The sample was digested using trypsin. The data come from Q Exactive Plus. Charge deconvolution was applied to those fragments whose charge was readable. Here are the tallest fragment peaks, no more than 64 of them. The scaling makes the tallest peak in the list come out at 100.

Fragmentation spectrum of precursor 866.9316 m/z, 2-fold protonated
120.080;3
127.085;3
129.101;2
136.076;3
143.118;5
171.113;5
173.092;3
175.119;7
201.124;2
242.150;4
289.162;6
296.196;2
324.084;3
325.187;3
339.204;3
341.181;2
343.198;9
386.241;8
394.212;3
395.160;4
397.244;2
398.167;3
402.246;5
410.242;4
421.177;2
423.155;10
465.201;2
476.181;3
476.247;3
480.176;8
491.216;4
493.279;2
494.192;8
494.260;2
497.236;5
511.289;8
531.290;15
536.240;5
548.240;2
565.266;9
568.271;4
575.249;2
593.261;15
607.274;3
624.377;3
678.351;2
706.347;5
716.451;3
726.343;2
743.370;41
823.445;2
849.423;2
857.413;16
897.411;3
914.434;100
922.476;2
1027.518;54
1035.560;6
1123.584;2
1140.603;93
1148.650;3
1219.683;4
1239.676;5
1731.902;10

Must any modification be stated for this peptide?
Yes. To report: trioxidation on C5.

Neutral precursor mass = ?
Evaluating 2 × (m/z − 1.00728) gives 1731.849 Da.

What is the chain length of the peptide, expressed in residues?
It contains 16 residues.

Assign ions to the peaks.
| m/z | ion |
|---|---|
| 914.43 | y8 |
| 1140.60 | y10 |
| 1027.52 | y9 |
| 743.37 | y6 |
| 857.41 | y7 |
| 531.29 | y4 |
| 593.26 | b6 |
| 423.16 | internal-ATC(triox)V |
| 565.27 | a6 |
| 343.20 | b4 |
| 494.19 | b5 |
| 175.12 | y1 |
| 289.16 | y2 |
| 706.35 | b7 |
| 402.25 | y3 |
| 1239.68 | y11 |
| 171.11 | b2 |
| 143.12 | a2 |
| 242.15 | b3 |
| 173.09 | internal-AT |
| 325.19 | b4-H2O |
| 324.08 | internal-ATC(triox) |
| 476.18 | b5-H2O |
| 897.41 | y8-NH3 |
| 726.34 | y6-NH3 |
| 575.25 | b6-H2O |
| 1123.58 | y10-NH3 |
| 678.35 | a7 |
| 465.20 | internal-TC(triox)VL |

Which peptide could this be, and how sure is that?
GIATC(triox)VLLGNPDEINR
Confidence: good, 90%
Runners-up: -

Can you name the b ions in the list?
b2, b3, b4, b5, b6 and b7.

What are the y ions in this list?
y1, y2, y3, y4, y6, y7, y8, y9, y10 and y11.

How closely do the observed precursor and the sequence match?
The error is +1.4 ppm relative to the theoretical m/z of 866.9304.